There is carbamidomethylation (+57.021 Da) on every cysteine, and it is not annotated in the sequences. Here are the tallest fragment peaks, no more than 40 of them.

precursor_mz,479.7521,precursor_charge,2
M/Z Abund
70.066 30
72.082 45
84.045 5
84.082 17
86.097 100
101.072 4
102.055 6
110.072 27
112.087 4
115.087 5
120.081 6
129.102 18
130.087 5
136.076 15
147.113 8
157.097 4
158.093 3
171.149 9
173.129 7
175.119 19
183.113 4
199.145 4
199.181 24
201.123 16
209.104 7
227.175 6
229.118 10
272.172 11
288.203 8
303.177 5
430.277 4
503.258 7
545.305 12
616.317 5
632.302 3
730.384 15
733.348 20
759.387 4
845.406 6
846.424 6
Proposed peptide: VENADALAR [0.99]
Mods: none
Matched intensity: 47%
Cleavages seen: 4 of 8
Residues whose order the peaks leave open: V1-E2, N3-A4, A6-A8
Matched peaks: imm(V) at 72.082; imm(E-H2O) at 84.045; imm(L/I) at 86.097; imm(E) at 102.055; imm(R-NH3) at 112.087; y1-NH3 at 158.093; y1 at 175.119; a2 at 201.123; b2 at 229.118; y4 at 430.277; y5 at 545.305; y7 at 730.384

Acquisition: The biological source of the sample is Myxococcus xanthus DK 1622. Experimental condition: strain: DK1622 derivative. Enzyme used for proteolysis: trypsin. For these measurements the instrument was Q Exactive.